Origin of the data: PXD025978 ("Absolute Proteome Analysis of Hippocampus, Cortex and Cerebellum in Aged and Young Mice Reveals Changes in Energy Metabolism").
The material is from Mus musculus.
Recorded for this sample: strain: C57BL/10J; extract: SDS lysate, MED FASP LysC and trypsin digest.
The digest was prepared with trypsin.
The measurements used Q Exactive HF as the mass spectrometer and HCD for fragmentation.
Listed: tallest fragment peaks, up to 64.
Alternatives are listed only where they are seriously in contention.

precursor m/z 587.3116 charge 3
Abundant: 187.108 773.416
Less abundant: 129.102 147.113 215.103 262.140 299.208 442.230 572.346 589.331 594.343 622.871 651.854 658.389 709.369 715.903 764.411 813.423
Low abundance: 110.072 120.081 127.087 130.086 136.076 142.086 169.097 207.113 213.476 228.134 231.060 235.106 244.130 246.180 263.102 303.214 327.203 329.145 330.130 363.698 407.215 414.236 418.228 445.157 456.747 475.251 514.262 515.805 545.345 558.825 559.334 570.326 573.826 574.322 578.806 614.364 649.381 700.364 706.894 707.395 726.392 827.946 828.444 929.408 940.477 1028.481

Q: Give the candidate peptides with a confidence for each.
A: DVDDATLSRLELERK (very strong, 99%)

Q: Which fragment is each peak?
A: [(129.102, "y1-H2O"), (130.086, "y1-NH3"), (147.113, "y1"), (187.108, "a2"), (215.103, "b2"), (231.060, "int. DD"), (303.214, "y2"), (330.130, "b3"), (445.157, "b4"), (515.805, "y8^2"), (545.345, "y4"), (572.346, "y9^2"), (614.364, "y10-NH3^2"), (622.871, "y10^2"), (649.381, "y11-H2O^2"), (658.389, "y11^2"), (706.894, "y12-H2O^2"), (707.395, "y12-NH3^2"), (715.903, "y12^2"), (764.411, "y13-H2O^2"), (773.416, "y13^2")]

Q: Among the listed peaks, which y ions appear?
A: y1, y2, y4, y8, y9, y10, y11, y12 and y13.

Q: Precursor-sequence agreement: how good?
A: m/z (calc) = 587.3110; error = +1.0 ppm.

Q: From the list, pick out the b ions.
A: b2, b3 and b4.